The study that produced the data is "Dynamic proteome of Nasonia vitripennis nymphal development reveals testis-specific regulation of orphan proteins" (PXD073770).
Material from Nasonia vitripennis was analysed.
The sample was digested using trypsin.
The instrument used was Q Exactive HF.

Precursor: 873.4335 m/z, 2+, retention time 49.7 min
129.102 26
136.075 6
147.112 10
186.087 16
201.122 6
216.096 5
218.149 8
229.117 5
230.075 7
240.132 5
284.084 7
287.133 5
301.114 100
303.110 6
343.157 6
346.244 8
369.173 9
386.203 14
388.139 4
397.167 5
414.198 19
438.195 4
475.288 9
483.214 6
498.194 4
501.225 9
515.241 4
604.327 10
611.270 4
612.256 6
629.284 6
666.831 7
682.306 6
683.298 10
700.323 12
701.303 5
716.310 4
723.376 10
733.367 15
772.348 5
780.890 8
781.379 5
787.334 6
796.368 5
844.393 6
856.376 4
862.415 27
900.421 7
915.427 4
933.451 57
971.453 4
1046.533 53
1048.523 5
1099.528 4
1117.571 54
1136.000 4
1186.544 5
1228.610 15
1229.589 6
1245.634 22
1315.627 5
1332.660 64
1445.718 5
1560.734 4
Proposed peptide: ANDLSQALAEEEEKAK
Conf.: 99%
Alternative assignments: none close
Mods: none; Molecular formula: C72H120N20O30; Precursor error: +2.6 ppm; Bond coverage: 14 of 15; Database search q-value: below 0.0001; Neutral mass: 1744.852 Da
Peak assignments:
m/z 129.102: y(1)-H2O
m/z 147.112: y(1)
m/z 186.087: b(2)
m/z 201.122: y(2)-NH3
m/z 216.096: int. SQ
m/z 218.149: y(2)
m/z 229.117: int. DL
m/z 230.075: int. ND
m/z 284.084: b(3)-NH3
m/z 287.133: int. SQA
m/z 301.114: b(3)
m/z 343.157: int. NDL
m/z 346.244: y(3)
m/z 386.203: a(4)
m/z 397.167: b(4)-NH3
m/z 414.198: b(4)
m/z 475.288: y(4)
m/z 483.214: b(5)-H2O
m/z 501.225: b(5)
m/z 604.327: y(5)
m/z 611.270: b(6)-H2O
m/z 612.256: b(6)-NH3
m/z 629.284: b(6)
m/z 666.831: y(12)^2+
m/z 682.306: b(7)-H2O
m/z 683.298: b(7)-NH3
m/z 700.323: b(7)
m/z 723.376: y(13)^2+
m/z 733.367: y(6)
m/z 780.890: y(14)^2+
m/z 844.393: y(7)-H2O
m/z 862.415: y(7)
m/z 933.451: y(8)
m/z 1046.533: y(9)
m/z 1117.571: y(10)
m/z 1228.610: y(11)-NH3
m/z 1245.634: y(11)
m/z 1315.627: y(12)-NH3
m/z 1332.660: y(12)